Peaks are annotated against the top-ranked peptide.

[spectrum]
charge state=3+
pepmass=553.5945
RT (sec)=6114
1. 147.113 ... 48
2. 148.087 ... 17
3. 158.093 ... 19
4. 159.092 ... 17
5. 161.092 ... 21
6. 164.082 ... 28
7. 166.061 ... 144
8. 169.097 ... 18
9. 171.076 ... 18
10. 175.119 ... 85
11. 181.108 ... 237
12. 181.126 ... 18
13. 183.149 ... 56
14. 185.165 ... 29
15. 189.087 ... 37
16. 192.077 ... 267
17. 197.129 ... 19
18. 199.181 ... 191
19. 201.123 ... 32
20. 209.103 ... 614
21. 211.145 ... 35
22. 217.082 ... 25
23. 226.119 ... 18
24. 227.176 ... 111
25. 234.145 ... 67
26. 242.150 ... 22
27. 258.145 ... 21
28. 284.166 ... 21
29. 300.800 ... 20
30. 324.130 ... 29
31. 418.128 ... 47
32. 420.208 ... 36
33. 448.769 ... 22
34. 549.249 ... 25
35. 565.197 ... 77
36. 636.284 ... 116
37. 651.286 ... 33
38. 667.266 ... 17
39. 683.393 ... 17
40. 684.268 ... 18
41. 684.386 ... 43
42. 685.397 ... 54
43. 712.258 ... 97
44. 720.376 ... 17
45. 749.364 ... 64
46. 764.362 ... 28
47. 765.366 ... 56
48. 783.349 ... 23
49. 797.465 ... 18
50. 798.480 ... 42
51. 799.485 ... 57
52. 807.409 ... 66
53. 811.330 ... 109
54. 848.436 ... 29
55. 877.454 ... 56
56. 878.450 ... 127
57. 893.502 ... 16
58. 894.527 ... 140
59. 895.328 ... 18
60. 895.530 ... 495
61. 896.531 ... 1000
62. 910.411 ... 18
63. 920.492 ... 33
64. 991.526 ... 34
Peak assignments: y1 147.113, y2 234.145, y4 420.208, y5 549.249, y6 636.284, y7 749.364, y8 848.436, b3 418.128, b4 565.197, b5 712.258, b6 811.330, b7 910.411, a5 684.268
Putative IDs:
1. C[+39.9949]HHFFVVLSEADSK: 0.40
Measured neutral mass: 1657.762 Da

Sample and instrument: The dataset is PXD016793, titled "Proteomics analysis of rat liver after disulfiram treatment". Species: Rattus norvegicus. The sample: strain: Sprague-Dawley; material: liver; treatment: none (standard diet alone); dose: 0 mg/kg body weight; medium: standard diet; time: 12 weeks. Digest: trypsin. MS/MS on Q Exactive, fragmentation by HCD.